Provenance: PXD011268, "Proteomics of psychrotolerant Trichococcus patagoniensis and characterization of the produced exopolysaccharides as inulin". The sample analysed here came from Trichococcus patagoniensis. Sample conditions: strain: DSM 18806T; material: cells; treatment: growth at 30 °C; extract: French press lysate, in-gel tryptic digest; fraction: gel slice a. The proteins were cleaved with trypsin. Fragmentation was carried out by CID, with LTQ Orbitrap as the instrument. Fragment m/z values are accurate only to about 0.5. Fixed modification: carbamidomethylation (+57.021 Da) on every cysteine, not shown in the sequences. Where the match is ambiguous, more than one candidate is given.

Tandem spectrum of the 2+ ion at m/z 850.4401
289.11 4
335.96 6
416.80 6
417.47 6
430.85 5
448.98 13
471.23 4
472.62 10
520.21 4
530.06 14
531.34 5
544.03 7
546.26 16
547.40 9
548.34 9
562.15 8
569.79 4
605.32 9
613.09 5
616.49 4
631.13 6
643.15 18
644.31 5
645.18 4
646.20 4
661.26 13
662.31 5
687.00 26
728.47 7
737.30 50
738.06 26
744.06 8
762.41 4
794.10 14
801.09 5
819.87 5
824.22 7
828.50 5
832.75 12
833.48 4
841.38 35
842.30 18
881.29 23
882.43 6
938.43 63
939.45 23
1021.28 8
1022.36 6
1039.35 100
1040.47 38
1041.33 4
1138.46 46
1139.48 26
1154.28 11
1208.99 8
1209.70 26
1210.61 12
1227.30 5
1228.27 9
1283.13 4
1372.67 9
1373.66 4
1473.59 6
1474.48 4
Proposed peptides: {"ILTYAVTGGYDEKNR": "99%"}
Modified residues: none | Elemental formula: C75H118N20O25 | Mass error: +4.7 ppm | Share of listed intensity explained: 65% | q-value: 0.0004 | Source protein: Formate acetyltransferase (C8U37_10680, A0A2T5IM95) | Organism: Trichococcus patagoniensis | Observed mass: 1698.866 Da | Order taken from the database: Y10-D11, E12-K13, N14-R15
Assigned peaks:
289.11 → y2
546.26 → y4
824.22 → y6
881.29 → y7
938.43 → y8
1039.35 → y9
520.21 → y9++
1138.46 → y10
569.79 → y10++
605.32 → y11++
1372.67 → y12
687.00 → y12++
1473.59 → y13
737.30 → y13++
794.10 → y14++
562.15 → b5
762.41 → b7
1021.28 → y9-H2O
643.15 → y5-H2O or b6-H2O
661.26 → y5 or b6
841.38 → prec-H2O++
882.43 → y7 M+1
939.45 → y8 M+1
1040.47 → y9 M+1
1139.48 → y10 M+1
1373.66 → y12 M+1
1474.48 → y13 M+1